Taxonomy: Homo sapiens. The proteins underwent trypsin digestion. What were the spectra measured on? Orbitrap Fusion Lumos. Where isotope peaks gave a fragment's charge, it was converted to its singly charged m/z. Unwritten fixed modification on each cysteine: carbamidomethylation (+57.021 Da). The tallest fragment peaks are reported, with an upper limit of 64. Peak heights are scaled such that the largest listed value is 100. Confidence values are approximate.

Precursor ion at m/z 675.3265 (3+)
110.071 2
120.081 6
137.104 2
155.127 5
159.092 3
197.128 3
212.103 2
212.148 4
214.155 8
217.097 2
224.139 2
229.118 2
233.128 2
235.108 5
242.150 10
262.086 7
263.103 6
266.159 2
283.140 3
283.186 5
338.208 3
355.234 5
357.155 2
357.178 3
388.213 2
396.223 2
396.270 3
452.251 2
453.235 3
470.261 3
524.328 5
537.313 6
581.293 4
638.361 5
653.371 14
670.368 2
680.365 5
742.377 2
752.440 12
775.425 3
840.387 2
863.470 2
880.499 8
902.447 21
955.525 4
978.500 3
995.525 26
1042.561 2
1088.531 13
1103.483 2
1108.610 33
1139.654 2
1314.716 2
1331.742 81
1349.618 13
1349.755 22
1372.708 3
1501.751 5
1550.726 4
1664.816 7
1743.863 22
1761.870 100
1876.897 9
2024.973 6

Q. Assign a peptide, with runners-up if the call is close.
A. FDPYEHEALFHTPVEGK[+8.0142] - high

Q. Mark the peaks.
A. 1761.87 [y15], 1743.86 [y15-H2O], 1876.90 [y16], 1664.82 [y14], 120.08 [imm F], 537.31 [y5], 263.10 [b2], 638.36 [y6], 235.11 [a2], 155.13 [y1], 1501.75 [y13], 212.15 [y2], 453.24 [y8-NH3^2], 1372.71 [y12], 775.43 [y7], 742.38 [y13-H2O^2], 388.21 [y7^2], 110.07 [imm H]

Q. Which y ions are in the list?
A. y1, y2, y5, y6, y7, y12, y13, y14, y15 and y16.

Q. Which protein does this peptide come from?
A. GrpE protein homolog 1, mitochondrial (GRPEL1, Q9HAV7), residues 170 to 186.